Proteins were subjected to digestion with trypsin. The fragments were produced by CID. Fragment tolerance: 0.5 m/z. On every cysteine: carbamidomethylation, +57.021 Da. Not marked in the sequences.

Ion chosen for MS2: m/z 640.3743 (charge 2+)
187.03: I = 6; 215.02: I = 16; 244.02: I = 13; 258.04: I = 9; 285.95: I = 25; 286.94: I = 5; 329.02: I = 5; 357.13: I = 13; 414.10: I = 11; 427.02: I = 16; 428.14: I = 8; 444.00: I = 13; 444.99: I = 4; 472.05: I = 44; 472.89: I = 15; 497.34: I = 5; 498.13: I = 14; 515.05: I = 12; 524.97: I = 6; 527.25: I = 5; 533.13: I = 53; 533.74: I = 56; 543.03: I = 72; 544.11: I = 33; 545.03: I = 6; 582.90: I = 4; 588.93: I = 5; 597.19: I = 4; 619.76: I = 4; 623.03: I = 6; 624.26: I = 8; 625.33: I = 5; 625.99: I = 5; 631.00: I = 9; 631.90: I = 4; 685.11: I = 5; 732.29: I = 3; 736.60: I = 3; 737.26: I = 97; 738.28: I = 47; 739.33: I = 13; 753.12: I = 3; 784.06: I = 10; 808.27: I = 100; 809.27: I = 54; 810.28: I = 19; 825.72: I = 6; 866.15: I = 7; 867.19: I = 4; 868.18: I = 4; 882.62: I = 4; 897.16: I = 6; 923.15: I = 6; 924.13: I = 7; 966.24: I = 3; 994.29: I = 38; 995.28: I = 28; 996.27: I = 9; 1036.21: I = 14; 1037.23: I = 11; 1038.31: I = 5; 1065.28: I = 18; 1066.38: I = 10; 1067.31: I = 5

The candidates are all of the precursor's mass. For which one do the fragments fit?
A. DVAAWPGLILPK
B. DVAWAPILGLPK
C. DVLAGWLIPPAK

B, namely DVAWAPILGLPK. Matched fragment ions of the b and y series: 14 for A, 19 for B and 6 for C.

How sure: very strong
Explained peaks:
187.03 a_2
215.02 b_2
244.02 y_2
258.04 a_3
285.95 b_3
357.13 y_3
414.10 y_4
444.00 a_4
472.05 b_4
472.89 b_4 isotope
498.13 y_9++
515.05 a_5
524.97 b_5-H2O
527.25 y_5
533.74 y_10++
543.03 b_5
544.11 b_5 isotope
582.90 y_11++
631.00 prec-H2O++
737.26 y_7
738.28 y_7 isotope
753.12 b_7
808.27 y_8
809.27 y_8 isotope
866.15 b_8
867.19 b_8 isotope
923.15 b_9
994.29 y_9
995.28 y_9 isotope
1036.21 b_10
1037.23 b_10 isotope
1065.28 y_10
1066.38 y_10 isotope